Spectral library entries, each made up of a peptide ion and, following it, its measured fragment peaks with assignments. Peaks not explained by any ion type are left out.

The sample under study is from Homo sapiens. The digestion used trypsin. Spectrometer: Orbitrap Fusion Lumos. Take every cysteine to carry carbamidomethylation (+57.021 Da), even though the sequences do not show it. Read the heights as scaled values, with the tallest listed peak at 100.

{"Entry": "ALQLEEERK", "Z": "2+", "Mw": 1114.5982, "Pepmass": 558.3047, "data": [[803.426,100.00,"y6"],[931.484,84.77,"y7"],[157.133,84.66,"a2"],[690.344,64.61,"y5"],[457.736,60.75,"y7-NH3++"],[185.128,42.47,"b2"],[457.242,38.27,"y7-H2O++"],[466.247,31.30,"y7++"],[313.187,31.16,"b3"],[914.461,28.35,"y7-NH3"],[522.789,19.97,"y8++"],[561.300,19.48,"y4"],[242.150,16.06,"int(LQ)"],[432.258,14.26,"y3"],[303.215,12.71,"y2"],[129.102,12.21,"y1-H2O"],[913.473,10.45,"y7-H2O"],[147.113,8.85,"y1"],[225.124,8.43,"int(LE-H2O)"],[549.791,8.08,"precursor-NH3++"],[214.155,5.87,"int(LQ-CO)"],[672.332,5.56,"y5-H2O"],[243.134,5.13,"int(LE)"],[215.139,4.64,"int(LE-CO)"],[426.272,4.08,"b4"],[402.222,4.00,"y6++"],[130.086,3.66,"y1-NH3"],[969.494,3.48,"b8"],[673.318,3.24,"y5-NH3"]]}
Confidence: confident